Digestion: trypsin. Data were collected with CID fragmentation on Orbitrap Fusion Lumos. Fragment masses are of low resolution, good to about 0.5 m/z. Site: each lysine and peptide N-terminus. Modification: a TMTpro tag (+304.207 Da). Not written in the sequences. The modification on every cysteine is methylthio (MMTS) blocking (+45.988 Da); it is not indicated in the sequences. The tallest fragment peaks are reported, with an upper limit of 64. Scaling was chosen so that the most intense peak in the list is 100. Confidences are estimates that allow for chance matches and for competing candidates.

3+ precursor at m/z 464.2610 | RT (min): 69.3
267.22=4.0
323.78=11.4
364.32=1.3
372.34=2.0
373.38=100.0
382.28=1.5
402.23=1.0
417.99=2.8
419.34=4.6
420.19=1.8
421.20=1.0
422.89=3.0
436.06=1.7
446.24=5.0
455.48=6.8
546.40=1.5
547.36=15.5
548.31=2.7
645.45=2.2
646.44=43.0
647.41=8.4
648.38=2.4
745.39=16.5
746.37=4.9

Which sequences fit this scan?
  LEVPDMNIR, very high, 99%

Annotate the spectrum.
267.22,y4²⁺
323.78,b3²⁺
373.38,y6²⁺
402.23,y3
422.89,y7²⁺
547.36,b2
548.31,b2 iso1
646.44,b3
647.41,b3 iso1
745.39,y6
746.37,y6 iso1

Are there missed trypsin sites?
Missed sites: 0.

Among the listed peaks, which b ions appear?
b2 and b3.